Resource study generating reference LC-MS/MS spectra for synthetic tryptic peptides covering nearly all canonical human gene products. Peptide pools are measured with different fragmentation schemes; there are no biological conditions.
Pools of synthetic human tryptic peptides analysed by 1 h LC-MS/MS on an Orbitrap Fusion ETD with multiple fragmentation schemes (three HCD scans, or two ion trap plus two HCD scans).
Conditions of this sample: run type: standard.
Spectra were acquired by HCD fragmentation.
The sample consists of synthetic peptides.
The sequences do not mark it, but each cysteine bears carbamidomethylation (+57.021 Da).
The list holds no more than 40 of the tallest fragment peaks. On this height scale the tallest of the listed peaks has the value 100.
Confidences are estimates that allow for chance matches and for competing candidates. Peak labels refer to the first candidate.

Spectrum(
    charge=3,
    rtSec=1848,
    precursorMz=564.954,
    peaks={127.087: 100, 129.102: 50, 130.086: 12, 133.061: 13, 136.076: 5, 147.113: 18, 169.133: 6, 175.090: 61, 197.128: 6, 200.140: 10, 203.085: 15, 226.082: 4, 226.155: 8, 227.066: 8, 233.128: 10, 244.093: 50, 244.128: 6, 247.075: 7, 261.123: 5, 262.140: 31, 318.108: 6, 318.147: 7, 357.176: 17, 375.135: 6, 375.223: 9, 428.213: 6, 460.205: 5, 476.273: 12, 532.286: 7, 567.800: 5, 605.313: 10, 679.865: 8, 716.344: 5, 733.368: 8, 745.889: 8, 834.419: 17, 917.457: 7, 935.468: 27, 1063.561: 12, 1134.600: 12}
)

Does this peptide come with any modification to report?
None to report.

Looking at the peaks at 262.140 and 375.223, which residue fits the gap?
Gap of 113.083 observed, consistent with residue mass 113.084 for leucine or isoleucine (L/I).

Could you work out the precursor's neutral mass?
Computed: 1691.840 Da. Method: (m/z − 1.00728) × 3.

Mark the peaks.
y1-H2O (129.102), y1-NH3 (130.086), y1 (147.113), a2 (175.090), AK internal (200.140), b2 (203.085), DQ internal (244.093), y2-H2O (244.128), MD internal (247.075), y2 (262.140), b3 (318.108), DQL internal (357.176), MDQ internal (375.135), y3 (375.223), DQLA internal (428.213), TTQE internal (460.205), y4 (476.273), y9 2+ (532.286), y10 2+ (567.800), y5 (605.313), y12-NH3 2+ (679.865), y6-NH3 (716.344), y6 (733.368), y13 2+ (745.889), y7 (834.419), y8-H2O (917.457), y8 (935.468), y9 (1063.561), y10 (1134.600)

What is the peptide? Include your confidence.
AMDQLAKTTQETIDK (very high, 99%)

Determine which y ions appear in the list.
y1, y2, y3, y4, y5, y6, y7, y8, y9, y10 and y13.

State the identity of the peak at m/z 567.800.
m/z 567.800 is y10 2+: the last 10 residues (AKTTQETIDK), charge 2+.

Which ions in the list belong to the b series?
b2 and b3.